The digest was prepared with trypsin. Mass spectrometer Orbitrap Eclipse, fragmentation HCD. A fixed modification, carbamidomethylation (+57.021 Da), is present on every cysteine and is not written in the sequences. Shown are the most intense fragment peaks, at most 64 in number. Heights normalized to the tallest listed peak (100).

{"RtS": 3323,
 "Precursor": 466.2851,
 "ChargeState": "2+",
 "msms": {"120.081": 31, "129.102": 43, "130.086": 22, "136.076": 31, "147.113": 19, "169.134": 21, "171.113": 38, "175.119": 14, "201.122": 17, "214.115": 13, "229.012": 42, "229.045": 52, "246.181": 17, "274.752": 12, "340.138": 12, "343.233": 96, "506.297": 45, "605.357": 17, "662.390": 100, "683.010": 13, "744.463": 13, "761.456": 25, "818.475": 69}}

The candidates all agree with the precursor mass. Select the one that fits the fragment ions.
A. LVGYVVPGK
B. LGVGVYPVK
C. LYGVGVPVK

It's B: LGVGVYPVK.

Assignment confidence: 0.99
Ion assignments:
662.390 y6
343.233 y3
818.475 y8
506.297 y4
129.102 y1-H2O
171.113 b2
136.076 imm Y
761.456 y7
130.086 y1-NH3
147.113 y1
246.181 y2
605.357 y5